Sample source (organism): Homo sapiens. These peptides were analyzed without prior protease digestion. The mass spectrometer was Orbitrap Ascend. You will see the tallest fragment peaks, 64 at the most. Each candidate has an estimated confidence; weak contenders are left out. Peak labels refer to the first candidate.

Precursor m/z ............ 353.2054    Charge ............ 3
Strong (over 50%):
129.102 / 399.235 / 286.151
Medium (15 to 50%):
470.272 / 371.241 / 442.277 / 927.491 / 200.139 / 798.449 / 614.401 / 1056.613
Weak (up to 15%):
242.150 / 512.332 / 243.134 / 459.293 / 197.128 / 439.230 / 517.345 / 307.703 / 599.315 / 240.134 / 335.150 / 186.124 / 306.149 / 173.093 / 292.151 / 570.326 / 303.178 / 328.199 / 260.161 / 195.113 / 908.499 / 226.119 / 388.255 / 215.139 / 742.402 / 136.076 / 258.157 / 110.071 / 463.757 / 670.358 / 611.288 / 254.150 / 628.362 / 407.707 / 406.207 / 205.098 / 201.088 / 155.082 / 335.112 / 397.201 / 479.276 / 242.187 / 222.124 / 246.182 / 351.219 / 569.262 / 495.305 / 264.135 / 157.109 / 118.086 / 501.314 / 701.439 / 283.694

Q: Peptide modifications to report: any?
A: No.

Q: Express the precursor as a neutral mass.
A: Computed: 1056.594 Da. Method: (m/z − 1.00728) × 3.

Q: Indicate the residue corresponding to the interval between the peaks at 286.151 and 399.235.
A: The gap equals 113.084 and corresponds to leucine or isoleucine (L/I), which has a residue mass of 113.084.

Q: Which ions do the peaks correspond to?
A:
y_2-H2O: 242.150
y_2-NH3: 243.134
a_2: 258.157
y_2: 260.161
b_2: 286.151
internal AKQ: 328.199
a_3: 371.241
y_3: 388.255
b_3: 399.235
a_4: 442.277
y_4: 459.293
b_8²⁺: 463.757
b_4: 470.272
y_5-H2O: 570.326
b_5: 599.315
b_6: 670.358
b_7: 798.449
b_8-H2O: 908.499

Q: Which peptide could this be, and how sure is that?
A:
* REIAEAKQI, 99%

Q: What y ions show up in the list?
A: y2, y3 and y4.

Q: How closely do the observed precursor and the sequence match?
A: Compared with the calculated m/z (353.2049), the error amounts to +1.5 ppm.

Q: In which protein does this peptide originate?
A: THO complex subunit 2 (THOC2, Q8NI27), residues 301 to 309.

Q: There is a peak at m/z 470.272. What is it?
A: m/z 470.272 = b_4; the first 4 residues (REIA), charge 1+.